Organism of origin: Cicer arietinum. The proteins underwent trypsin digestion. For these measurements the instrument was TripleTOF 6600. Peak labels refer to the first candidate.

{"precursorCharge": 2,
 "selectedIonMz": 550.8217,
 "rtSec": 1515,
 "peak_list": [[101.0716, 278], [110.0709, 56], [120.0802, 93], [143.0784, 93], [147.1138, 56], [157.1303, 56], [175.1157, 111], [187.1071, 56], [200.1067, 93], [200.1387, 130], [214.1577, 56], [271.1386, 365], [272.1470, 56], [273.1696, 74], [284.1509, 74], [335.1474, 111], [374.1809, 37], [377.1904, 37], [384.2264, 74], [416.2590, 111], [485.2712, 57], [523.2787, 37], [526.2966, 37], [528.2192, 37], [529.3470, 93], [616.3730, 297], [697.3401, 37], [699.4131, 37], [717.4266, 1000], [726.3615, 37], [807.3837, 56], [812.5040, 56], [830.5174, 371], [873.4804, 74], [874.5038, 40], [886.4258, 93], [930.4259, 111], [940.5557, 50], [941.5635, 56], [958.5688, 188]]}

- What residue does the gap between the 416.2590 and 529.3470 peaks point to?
  A difference of 113.0880 is observed; it matches leucine or isoleucine (L/I), residue mass 113.0841.

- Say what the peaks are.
  175.1157 -> y1; 416.2590 -> y3; 529.3470 -> y4; 616.3730 -> y5; 717.4266 -> y6; 830.5174 -> y7; 958.5688 -> y8; 271.1386 -> b3; 384.2264 -> b4; 485.2712 -> b5; 699.4131 -> y6-H2O; 812.5040 -> y7-H2O; 940.5557 -> y8-H2O; 101.0716 -> Q immonium; 941.5635 -> y8-H2O iso1

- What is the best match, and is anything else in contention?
  - AAQITSIIQR (fairly high)

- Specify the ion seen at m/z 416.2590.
  m/z: 416.2590 | Ion: y3 | Description: the last 3 residues (IQR), charge 1+

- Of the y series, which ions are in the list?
  y1, y3, y4, y5, y6, y7 and y8.

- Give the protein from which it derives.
  Serine hydroxymethyltransferase (LOC101514249, A0A1S2Z5X4), residues 526 to 535.

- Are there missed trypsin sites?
  No missed sites.